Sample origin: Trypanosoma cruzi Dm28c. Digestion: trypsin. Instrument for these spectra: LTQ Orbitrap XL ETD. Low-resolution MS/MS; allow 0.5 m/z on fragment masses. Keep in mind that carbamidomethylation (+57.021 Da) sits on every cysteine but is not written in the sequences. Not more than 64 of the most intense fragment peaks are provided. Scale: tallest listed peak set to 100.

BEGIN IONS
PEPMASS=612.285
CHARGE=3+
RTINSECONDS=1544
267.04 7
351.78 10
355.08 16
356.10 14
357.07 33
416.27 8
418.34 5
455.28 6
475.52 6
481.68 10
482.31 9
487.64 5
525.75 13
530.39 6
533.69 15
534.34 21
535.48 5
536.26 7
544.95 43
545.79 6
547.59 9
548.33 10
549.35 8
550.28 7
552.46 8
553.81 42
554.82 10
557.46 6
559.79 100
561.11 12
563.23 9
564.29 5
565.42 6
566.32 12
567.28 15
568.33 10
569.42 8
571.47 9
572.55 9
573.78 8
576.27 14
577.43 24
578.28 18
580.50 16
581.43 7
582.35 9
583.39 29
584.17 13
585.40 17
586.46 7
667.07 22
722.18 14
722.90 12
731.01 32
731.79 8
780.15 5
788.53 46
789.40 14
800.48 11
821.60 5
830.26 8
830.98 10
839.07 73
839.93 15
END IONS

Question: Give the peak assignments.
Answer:
* 351.78 = y5²⁺
* 416.27 = y6²⁺ +E
* 544.95 = y8²⁺ +KE
* 667.07 = y10²⁺ +ED
* 731.01 = y11²⁺ +Q
* 788.53 = y12²⁺ +D
* 839.07 = y13²⁺ +T
* 559.79 = y13³⁺
* 567.28 = b10²⁺
* 830.98 = b14²⁺
* 357.07 = b4-H2O

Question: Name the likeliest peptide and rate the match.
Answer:
#1 SATDQEDKEELERER (confidence 99%)

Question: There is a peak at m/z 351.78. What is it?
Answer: The ion y5²⁺ accounts for m/z 351.78: the last 5 residues (LERER), charge 2+.

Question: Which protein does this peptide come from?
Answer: Uncharacterized protein (C4B63_18g252, A0A2V2VJS5), residues 36 to 50.

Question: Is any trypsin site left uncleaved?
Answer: 2 in total, after K8 and R13.

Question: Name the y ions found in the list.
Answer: y5, y6, y8, y10, y11, y12 and y13.